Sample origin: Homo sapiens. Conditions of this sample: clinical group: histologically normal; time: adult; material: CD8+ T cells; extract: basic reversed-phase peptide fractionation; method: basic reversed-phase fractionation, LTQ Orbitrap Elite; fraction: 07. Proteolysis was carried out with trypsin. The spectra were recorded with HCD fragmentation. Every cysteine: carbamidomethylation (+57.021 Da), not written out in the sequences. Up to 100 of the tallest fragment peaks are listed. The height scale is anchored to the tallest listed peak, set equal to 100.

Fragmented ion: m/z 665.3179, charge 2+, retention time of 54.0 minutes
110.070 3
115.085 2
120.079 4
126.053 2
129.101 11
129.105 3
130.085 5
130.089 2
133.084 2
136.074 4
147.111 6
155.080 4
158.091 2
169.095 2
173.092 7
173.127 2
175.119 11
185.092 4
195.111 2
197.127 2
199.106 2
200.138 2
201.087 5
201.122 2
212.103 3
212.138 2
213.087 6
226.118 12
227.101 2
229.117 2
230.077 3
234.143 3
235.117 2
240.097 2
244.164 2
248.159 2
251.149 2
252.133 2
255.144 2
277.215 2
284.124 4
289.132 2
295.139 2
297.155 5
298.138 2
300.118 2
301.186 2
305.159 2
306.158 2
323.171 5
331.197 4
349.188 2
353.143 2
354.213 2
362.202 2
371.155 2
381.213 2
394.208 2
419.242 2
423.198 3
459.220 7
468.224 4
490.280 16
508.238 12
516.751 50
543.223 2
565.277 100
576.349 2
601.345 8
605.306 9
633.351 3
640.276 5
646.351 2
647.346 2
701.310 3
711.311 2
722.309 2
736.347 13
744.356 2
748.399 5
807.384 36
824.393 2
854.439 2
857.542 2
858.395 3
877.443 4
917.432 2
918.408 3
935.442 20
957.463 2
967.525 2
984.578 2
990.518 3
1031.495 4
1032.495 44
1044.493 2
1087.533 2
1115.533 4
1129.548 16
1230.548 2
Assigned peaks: 565.28 [y10++] | 516.75 [y9++] | 1032.50 [y9] | 807.38 [y7] | 935.44 [y8] | 490.28 [y4] | 1129.55 [y10] | 736.35 [y6] | 226.12 [int(PQ)] | 508.24 [y9-NH3++] | 175.12 [y1] | 605.31 [y5] | 173.09 [a2] | 297.16 [int(PQA)] | 201.09 [b2] | 323.17 [int(PPQ)] | 640.28 [int(PPQAMN[Deamidated])] | 468.22 [y8++] | 918.41 [y8-NH3] | 195.11 [int(PP)] | 543.22 [int(PQAMN[Deamidated])] | 306.16 [y2] | 419.24 [y3] | 298.14 [b3] | 227.10 [int(EP)] | 394.21 [int(PPQA)] | 158.09 [y1-NH3] | 289.13 [y2-NH3] | 199.11 [int(EP-CO)]
ID: AEPPQAMN[Deamidated]ALMR (almost certain, 99%)
Elemental formula: C55H92N16O18S2 | Monoisotopic mass: 1328.6217 Da | Precursor error: -0.3 ppm | Bond coverage: 10 of 11 | Species: Homo sapiens | Neutral mass: 1328.621 Da | Stretches of unproven order: A1-E2